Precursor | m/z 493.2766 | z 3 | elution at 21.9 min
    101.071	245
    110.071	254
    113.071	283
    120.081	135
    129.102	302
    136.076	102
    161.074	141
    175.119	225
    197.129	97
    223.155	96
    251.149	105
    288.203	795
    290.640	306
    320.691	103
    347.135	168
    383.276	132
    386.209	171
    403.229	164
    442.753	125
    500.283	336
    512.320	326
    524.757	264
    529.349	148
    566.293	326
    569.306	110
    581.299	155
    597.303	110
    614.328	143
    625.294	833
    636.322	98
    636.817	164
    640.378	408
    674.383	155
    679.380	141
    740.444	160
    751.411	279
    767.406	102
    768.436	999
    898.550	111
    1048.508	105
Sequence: RILEQAGIN(-nh3)PDIR (confidence 45%) / anything else (confidence 55%)
Measured neutral mass: 1476.808 Da
Fragment matches:
768.436 b7
288.203 y2
640.378 b5
500.283 y4
512.320 b4
290.640 y5-NH3++
751.411 b7-NH3
101.071 imm Q
175.119 y1
403.229 y3
740.444 a7
383.276 b3
597.303 y5
320.691 b5++
767.406 y7

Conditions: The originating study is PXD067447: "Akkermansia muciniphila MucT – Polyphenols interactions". Organism of origin: Akkermansia muciniphila ATCC BAA-835. Sample conditions: strain: MucT (ATCC BAA-835); material: cells; medium: basal medium; treatment: vehicle control; time: 12 h. The proteins had been digested by trypsin. The fragmentation method was HCD, and the measurements were made on Orbitrap Exploris 480.